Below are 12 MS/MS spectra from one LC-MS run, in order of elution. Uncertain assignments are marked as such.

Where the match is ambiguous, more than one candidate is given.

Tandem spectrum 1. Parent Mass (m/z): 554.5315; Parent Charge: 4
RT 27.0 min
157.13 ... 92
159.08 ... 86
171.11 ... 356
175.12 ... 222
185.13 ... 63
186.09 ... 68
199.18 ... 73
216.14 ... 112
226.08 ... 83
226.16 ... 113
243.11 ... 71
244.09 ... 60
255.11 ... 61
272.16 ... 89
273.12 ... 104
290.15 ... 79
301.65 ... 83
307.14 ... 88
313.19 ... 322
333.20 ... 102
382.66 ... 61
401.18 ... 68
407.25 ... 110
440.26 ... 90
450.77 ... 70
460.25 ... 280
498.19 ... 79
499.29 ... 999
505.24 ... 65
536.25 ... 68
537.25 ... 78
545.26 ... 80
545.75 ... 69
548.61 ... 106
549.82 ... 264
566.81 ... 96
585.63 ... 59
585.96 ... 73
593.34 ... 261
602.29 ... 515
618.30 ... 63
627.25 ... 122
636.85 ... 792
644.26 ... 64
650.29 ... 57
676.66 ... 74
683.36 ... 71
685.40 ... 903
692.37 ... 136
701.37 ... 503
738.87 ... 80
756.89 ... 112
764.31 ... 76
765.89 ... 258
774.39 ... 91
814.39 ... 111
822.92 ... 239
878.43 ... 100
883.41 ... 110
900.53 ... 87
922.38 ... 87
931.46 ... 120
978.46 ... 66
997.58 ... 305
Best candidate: GLTGNQNEESSTPSKPKPTSR
How sure: confident, 99%
Annotated peaks: int. TG (159.08) | b2 (171.11) | y1 (175.12) | int. SK (216.14) | int. NE-18 (226.08) | int. KP (226.16) | int. NQ (243.11) | int. NE (244.09) | int. TGN-18 (255.11) | b3 (272.16) | int. TGN (273.12) | int. PSK (313.19) | y9^3+ (333.20) | int. TGNQ (401.18) | y7^2+ (407.25) | y8^2+ (450.77) | y4 (460.25) | y9^2+ (499.29) | y10^2+ (549.82) | b17^3+ (585.96) | y11^2+ (593.34) | y12^2+ (636.85) | y6 (685.40) | y13-18^2+ (692.37) | y13^2+ (701.37) | y14-18^2+ (756.89) | y14^2+ (765.89) | b16^2+ (814.39) | y15^2+ (822.92) | b17^2+ (878.43) | y8 (900.53) | y9 (997.58)

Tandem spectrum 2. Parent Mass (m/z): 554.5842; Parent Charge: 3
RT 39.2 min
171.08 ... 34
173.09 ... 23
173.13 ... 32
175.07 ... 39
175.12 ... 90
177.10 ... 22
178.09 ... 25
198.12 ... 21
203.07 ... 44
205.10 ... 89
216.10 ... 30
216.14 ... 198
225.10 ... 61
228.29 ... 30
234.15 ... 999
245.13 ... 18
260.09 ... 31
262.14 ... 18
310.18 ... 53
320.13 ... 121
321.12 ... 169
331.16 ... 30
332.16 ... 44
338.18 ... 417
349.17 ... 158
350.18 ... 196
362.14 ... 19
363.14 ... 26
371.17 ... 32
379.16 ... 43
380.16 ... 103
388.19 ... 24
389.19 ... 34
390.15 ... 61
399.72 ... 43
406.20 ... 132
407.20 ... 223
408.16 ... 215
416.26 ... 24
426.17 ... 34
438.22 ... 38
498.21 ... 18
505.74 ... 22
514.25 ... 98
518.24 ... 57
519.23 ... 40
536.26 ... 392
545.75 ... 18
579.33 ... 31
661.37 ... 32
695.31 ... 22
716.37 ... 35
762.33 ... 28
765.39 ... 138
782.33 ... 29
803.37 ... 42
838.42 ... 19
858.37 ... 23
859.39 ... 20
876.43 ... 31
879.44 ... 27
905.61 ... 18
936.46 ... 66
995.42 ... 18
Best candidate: HSIQDNYHEFQDK with an M+1 precursor
How sure: doubtful, 35%
Not ruled out: another sequence or form (leaning, 65%)
Annotated peaks: b2 (225.10) | y2 (262.14) | b3 (338.18) | b8^2+ (498.21) | b6 (695.31) | y12^2+ (762.33) | y6 (803.37) | b7 (858.37) | b8 (995.42)

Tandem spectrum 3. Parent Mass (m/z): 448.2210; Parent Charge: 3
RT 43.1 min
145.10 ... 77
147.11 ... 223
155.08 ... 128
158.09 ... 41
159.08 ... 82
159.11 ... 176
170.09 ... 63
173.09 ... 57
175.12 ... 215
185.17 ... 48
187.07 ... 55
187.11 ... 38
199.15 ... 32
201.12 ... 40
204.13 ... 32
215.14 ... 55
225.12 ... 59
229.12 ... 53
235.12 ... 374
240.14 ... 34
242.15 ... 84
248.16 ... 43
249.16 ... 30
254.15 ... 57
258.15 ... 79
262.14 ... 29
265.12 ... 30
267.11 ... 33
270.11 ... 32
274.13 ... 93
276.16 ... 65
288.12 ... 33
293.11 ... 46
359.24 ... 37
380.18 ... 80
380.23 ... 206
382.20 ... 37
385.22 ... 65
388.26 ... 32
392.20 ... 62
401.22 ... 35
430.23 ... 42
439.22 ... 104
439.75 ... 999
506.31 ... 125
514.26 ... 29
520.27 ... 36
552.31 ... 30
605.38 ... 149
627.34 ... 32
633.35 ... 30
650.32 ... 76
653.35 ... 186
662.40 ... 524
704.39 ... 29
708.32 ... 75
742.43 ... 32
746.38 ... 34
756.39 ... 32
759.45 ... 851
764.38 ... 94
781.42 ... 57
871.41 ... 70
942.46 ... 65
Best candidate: IDATAN(deam)ELEHTK
How sure: fairly confident, 90%
Annotated peaks: y1 (147.11) | a2 (201.12) | b2 (229.12) | y2 (248.16) | y3 (385.22) | y4 (514.26) | y6 (756.39) | y7 (871.41) | y8 (942.46)

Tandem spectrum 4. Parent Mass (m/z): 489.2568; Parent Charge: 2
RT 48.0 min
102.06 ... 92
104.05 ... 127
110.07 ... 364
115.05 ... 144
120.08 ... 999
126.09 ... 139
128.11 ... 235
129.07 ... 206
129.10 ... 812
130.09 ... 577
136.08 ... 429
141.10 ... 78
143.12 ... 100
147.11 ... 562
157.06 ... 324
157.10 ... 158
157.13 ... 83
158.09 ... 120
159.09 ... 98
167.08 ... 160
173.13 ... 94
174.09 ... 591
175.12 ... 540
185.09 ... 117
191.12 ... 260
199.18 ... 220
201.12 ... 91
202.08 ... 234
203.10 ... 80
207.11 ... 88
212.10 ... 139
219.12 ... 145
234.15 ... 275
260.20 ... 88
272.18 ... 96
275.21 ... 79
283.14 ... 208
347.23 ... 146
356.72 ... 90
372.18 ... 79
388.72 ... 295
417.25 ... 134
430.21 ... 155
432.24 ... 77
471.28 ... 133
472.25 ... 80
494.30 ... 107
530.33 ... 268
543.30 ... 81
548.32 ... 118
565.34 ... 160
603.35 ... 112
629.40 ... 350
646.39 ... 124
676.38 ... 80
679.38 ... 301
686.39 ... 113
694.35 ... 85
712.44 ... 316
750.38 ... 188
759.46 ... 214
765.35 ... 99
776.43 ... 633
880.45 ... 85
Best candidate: NSPNAFLSK
How sure: confident, 99%
Annotated peaks: imm(F) (120.08) | y1-18 (129.10) | y1-17 (130.09) | y1 (147.11) | a2 (174.09) | b2 (202.08) | y2 (234.15) | int. PNA (283.14) | y3 (347.23) | y7^2+ (388.72) | int. PNAF (430.21) | y8^2+ (432.24) | y4 (494.30) | int. PNAFL (543.30) | y5 (565.34) | y6 (679.38) | y7 (776.43)

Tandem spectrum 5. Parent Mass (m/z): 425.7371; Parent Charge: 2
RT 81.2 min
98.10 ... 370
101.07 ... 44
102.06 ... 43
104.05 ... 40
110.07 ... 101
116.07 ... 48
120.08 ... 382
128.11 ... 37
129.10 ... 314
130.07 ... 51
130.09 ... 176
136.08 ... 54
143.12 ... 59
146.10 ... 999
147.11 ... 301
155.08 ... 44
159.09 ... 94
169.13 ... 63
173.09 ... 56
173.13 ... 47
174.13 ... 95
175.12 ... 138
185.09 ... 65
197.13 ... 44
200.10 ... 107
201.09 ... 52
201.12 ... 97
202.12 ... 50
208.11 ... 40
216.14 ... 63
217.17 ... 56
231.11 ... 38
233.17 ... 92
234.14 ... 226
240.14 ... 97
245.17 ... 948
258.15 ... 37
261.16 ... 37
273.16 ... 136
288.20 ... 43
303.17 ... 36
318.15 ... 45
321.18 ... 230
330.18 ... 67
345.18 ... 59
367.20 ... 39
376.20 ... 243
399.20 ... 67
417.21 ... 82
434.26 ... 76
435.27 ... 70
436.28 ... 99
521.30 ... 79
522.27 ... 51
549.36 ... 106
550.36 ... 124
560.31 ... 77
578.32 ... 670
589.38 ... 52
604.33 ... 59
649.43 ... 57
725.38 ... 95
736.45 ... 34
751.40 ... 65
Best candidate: (+26)-VFGSLSSK
How sure: leaning, 80%
Not ruled out: another sequence or form (doubtful, 20%)
Annotated peaks: a1 (98.10) | imm(F) (120.08) | y1-18 (129.10) | y1-17 (130.09) | y1 (147.11) | int. SL-28 (173.13) | int. SL (201.12) | y2-18 (216.14) | y2 (234.14) | int. GSL-18 (240.14) | a2 (245.17) | int. GSL (258.15) | b2 (273.16) | y3-18 (303.17) | y3 (321.18) | b3 (330.18) | int. GSLS (345.18) | b4-18 (399.20) | b4 (417.21) | y4 (434.26) | y5 (521.30) | y6-18 (560.31) | y6 (578.32) | y7 (725.38)

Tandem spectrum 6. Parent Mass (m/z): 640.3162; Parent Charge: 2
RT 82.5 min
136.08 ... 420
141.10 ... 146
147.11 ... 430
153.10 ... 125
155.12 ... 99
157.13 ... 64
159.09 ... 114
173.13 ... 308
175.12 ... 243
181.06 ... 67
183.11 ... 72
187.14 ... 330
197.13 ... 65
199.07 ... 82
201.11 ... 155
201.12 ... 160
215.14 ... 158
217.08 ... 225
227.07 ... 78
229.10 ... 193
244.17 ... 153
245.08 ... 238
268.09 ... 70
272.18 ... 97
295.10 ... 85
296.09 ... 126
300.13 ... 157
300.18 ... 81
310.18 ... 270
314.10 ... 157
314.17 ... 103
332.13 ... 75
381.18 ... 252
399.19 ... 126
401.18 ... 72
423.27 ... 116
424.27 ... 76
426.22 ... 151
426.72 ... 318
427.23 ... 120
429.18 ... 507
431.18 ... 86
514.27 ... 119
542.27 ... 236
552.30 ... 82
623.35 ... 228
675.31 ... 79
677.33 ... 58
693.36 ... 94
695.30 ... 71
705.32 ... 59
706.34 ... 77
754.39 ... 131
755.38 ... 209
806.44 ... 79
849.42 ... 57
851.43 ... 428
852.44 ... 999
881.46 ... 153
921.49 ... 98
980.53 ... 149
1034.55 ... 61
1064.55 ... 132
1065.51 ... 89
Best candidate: DELDLTFNSPK with an M+1 precursor
How sure: confident, 99%
Annotated peaks: y1 (147.11) | a2 (217.08) | b2-18 (227.07) | y2 (244.17) | b2 (245.08) | y3-17 (314.17) | y4-18 (427.23) | y6 (693.36) | y7 (806.44) | y8 (921.49) | y9 (1034.55)

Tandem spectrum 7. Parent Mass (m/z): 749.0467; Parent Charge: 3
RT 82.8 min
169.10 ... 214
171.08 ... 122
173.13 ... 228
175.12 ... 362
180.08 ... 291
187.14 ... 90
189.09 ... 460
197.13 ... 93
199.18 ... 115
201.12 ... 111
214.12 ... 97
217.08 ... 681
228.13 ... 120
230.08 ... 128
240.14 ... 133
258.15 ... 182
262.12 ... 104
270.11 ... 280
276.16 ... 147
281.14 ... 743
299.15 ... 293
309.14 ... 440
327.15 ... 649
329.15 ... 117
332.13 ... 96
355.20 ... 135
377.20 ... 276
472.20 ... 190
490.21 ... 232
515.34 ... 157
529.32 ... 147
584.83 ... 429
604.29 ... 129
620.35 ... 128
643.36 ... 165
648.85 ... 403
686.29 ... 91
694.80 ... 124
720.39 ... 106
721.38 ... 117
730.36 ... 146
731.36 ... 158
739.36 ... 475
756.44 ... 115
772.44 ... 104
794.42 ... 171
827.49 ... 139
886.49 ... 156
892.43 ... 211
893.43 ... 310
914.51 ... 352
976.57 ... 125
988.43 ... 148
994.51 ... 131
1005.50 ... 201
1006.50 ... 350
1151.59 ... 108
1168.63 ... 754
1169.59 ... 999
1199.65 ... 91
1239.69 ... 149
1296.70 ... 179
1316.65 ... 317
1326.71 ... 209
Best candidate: SEVDNINFSAPK(cam)NAADIINR
How sure: tentative, 40%
Not ruled out: another sequence or form (tentative, 60%)
Annotated peaks: y1 (175.12) | a2 (189.09) | b2 (217.08) | int. VDN (329.15) | y4 (515.34) | y10^2+ (584.83) | y11^2+ (620.35) | y7 (772.44) | y14^2+ (794.42) | y8 (886.49) | b9-18 (988.43) | y18-17^2+ (1006.50) | y10 (1168.63) | y11 (1239.69) | y12 (1326.71)

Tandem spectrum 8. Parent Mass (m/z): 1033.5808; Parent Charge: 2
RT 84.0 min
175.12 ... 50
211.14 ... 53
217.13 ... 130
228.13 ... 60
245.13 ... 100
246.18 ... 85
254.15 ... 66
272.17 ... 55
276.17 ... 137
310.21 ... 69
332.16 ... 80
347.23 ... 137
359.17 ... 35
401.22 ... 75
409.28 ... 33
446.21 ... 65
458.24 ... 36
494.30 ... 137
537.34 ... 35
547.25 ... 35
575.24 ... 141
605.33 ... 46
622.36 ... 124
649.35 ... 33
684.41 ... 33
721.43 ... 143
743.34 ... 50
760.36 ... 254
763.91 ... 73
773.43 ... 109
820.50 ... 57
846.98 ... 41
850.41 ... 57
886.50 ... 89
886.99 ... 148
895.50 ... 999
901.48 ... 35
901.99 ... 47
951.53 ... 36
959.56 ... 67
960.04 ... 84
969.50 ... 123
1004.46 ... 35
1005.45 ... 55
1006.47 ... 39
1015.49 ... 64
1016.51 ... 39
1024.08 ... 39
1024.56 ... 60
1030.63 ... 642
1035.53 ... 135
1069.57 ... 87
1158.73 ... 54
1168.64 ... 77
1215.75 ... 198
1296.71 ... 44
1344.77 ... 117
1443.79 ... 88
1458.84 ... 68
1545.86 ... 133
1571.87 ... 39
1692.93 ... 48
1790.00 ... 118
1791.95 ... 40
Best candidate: FKPFSNEGKPLVVQFTVK with an M+1 precursor
How sure: confident, 99%
Annotated peaks: int. PL (211.14) | int. PF-28 (217.13) | int. VQ (228.13) | int. PF (245.13) | y2 (246.18) | b2 (276.17) | int. PLV (310.21) | int. PFS (332.16) | y3 (347.23) | int. PLVV (409.28) | int. PFSN (446.21) | y4 (494.30) | int. PLVVQ (537.34) | y5-17 (605.33) | y5 (622.36) | int. PLVVQF (684.41) | y6 (721.43) | y14^2+ (773.43) | y7 (820.50) | y15^2+ (846.98) | b7 (850.41) | y16-18^2+ (886.50) | y16-17^2+ (886.99) | y16^2+ (895.50) | b16-18^2+ (901.48) | b16-17^2+ (901.99) | b17-17^2+ (951.53) | y17^2+ (959.56) | b17^2+ (960.04) | precursor-18^2+ (1024.08) | precursor-17^2+ (1024.56) | y9 (1030.63) | b9 (1035.53) | y10 (1158.73) | y11 (1215.75) | y12 (1344.77) | b13 (1443.79) | y13 (1458.84) | y14 (1545.86) | b14 (1571.87) | y15 (1692.93) | y16 (1790.00)

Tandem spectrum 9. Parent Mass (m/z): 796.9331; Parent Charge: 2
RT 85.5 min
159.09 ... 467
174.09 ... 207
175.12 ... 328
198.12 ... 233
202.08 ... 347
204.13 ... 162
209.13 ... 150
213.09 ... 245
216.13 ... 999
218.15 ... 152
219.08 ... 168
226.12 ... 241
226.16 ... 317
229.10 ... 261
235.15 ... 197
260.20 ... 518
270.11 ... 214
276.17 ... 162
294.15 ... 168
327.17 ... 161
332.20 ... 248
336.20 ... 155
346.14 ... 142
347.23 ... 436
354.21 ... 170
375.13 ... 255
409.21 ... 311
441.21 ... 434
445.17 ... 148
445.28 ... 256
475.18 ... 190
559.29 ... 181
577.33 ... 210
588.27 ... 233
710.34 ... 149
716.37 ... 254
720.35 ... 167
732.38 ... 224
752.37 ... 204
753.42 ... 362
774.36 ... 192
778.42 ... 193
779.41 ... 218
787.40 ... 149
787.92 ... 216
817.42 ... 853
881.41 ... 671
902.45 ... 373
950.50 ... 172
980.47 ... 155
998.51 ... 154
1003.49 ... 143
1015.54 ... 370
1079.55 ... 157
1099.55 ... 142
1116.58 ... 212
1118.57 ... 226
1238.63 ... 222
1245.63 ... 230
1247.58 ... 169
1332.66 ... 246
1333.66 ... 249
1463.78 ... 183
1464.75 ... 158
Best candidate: KPQTFNWLTESKL with an M+1 precursor
How sure: confident, 99%
Annotated peaks: imm(W) (159.09) | b2-17 (209.13) | b2 (226.16) | y2 (260.20) | int. PQT (327.17) | b3-18 (336.20) | y3 (347.23) | b3 (354.21) | y5 (577.33) | b6 (716.37) | y12^2+ (732.38) | int. PQTFNW (774.36) | precursor-17^2+ (787.92) | b7 (902.45) | b8-17 (998.51) | b8 (1015.54) | b9-17 (1099.55) | b9 (1116.58) | y10 (1238.63) | b10 (1245.63) | b11 (1332.66) | b11 iso1 (1333.66) | y12 (1463.78)

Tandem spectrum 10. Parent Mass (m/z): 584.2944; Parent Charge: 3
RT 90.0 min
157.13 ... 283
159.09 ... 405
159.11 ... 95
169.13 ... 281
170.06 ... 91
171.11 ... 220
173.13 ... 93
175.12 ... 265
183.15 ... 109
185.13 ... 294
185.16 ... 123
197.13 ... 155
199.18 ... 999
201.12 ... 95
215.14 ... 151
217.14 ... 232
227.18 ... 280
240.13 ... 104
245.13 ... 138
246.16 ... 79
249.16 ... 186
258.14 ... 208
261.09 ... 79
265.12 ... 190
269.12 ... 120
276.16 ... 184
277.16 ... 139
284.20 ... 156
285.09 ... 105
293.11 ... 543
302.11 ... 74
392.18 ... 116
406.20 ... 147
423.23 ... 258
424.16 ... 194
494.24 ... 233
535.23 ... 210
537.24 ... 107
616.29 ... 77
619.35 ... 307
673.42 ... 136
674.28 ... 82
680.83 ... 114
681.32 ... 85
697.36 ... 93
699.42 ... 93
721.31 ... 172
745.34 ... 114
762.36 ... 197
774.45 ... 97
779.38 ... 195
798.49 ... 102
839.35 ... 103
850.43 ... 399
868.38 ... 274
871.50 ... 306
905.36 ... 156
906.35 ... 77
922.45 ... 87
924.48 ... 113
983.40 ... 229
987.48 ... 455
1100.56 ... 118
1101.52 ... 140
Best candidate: ILYEMIHAC(cam)PVFEK with an M+1 precursor
How sure: confident, 99%
Annotated peaks: a2 (199.18) | b2 (227.18) | y2-18 (258.14) | y2 (276.16) | y3-17 (406.20) | y3 (423.23) | int. YEM (424.16) | y8^2+ (494.24) | int. LYEM (537.24) | y5 (619.35) | y11^2+ (680.83) | y12^2+ (762.36) | y6 (779.38) | y8 (987.48) | y9 (1100.56)

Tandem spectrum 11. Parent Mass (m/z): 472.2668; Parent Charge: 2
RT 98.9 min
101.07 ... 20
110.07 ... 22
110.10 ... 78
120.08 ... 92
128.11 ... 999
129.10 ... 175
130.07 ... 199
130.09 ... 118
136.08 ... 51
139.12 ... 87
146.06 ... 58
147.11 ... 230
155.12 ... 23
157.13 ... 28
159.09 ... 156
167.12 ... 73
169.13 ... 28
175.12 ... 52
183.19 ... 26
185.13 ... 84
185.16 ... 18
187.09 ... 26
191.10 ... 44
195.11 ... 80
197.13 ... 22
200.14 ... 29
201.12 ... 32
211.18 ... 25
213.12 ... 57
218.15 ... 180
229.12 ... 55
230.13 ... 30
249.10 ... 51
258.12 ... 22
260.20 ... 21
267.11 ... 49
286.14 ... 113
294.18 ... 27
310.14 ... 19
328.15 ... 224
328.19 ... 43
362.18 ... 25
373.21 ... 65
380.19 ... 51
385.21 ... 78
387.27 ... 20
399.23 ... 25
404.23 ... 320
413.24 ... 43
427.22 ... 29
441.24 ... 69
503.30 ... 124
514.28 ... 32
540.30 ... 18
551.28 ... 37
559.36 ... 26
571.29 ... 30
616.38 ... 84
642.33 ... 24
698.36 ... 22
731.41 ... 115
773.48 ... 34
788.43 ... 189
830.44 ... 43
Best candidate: (ac)-LGDLVWAK
How sure: fairly confident, 85%
Not ruled out: another sequence or form (doubtful, 15%)
Annotated peaks: a1 (128.11) | y1-18 (129.10) | y1-17 (130.09) | y1 (147.11) | imm(W) (159.09) | a2 (185.13) | b2-18 (195.11) | y2-18 (200.14) | y2-17 (201.12) | b2 (213.12) | y2 (218.15) | int. DL (229.12) | int. WA-28 (230.13) | int. WA (258.12) | int. GDL (286.14) | b3-18 (310.14) | b3 (328.15) | int. DLV (328.19) | int. GDLV (385.21) | y3 (404.23) | a4 (413.24) | b4 (441.24) | y4 (503.30) | b5 (540.30) | y5 (616.38) | y6 (731.41) | y7 (788.43)

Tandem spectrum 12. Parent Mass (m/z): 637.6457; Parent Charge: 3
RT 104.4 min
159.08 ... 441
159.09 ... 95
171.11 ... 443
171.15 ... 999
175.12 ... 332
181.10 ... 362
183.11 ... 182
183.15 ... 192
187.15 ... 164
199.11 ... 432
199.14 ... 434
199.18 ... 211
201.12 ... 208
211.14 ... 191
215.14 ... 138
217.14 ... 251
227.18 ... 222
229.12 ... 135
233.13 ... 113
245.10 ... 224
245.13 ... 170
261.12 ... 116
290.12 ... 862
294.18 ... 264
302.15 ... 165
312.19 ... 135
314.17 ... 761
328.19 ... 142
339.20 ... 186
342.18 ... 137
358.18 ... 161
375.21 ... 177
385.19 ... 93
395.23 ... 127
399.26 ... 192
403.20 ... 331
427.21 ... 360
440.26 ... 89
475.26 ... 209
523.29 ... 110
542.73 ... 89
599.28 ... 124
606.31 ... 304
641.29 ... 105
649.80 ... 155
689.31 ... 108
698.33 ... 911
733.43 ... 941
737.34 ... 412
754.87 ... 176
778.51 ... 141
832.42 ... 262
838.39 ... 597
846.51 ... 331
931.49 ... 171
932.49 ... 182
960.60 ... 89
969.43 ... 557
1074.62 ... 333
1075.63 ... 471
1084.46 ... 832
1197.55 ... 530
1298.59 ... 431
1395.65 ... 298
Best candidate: TGMLLPTLDMTMMK(cam)DR
How sure: leaning, 70%
Not ruled out: TGMLLPTLDMTMMKD(cam)R (doubtful, 5%); another sequence or form (doubtful, 25%)
Annotated peaks for the first candidate: b2 (159.08) | int. PT-28 (171.11) | y1 (175.12) | int. PT-18 (181.10) | int. LP-28 (183.15) | int. TL-28 (187.15) | int. PT (199.11) | int. LL-28 (199.18) | int. LD-28 (201.12) | int. LP (211.14) | int. TL (215.14) | int. ML-28 (217.14) | int. LL (227.18) | int. LD (229.12) | int. ML (245.13) | b3 (290.12) | int. LPT-18 (294.18) | int. GML (302.15) | int. LPT (312.19) | a4 (375.21) | b4-18 (385.19) | b4 (403.20) | y3 (475.26) | y8^2+ (542.73) | y9^2+ (599.28) | y4 (606.31) | y10^2+ (649.80) | y11^2+ (698.33) | y5 (737.34) | y12^2+ (754.87) | y6 (838.39) | y7 (969.43) | y8 (1084.46) | y9 (1197.55) | y10 (1298.59) | y11 (1395.65)

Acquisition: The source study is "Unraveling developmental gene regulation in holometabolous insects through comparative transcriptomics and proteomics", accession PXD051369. The material is from Bombyx mori. The digestion used trypsin. Fragmentation by HCD; spectra measured on Orbitrap Exploris 480.